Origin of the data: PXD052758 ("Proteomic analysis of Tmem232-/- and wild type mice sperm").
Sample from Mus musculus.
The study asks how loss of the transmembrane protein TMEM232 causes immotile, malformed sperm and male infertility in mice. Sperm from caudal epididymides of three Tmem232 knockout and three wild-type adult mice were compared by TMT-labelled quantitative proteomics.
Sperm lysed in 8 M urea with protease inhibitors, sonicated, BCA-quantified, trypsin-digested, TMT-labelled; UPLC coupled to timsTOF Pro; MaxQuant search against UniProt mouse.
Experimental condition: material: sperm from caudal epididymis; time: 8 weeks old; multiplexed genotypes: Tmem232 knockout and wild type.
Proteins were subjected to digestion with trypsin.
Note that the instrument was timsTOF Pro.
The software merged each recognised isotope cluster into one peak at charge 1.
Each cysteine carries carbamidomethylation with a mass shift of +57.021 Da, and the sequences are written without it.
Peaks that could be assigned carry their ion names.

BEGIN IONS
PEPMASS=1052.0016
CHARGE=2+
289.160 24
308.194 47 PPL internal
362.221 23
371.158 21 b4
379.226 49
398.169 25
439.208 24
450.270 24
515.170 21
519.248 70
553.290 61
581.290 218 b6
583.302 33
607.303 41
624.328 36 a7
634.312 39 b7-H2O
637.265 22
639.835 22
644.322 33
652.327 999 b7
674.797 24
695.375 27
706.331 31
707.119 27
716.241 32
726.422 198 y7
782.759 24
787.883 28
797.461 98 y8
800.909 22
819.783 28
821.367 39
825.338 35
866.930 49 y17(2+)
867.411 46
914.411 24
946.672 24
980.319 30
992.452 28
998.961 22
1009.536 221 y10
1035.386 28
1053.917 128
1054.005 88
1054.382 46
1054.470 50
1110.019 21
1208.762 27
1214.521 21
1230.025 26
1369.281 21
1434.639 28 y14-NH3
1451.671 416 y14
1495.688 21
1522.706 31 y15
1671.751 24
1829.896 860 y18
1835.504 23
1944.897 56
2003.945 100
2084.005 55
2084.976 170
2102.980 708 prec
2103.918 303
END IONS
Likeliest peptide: ASDPPLAPDDDPDAPAAQLAR
Posterior probability: 90%
Other contenders: none close
PTMs: none
Chemical formula: C89H139N25O34
Error: -1.4 ppm
Protein: ProSAAS (Pcsk1n, Q9QXV0)
Residues the ladder does not order: A1-D3, P5-L6, P8-D11, P12-D13, P15-R21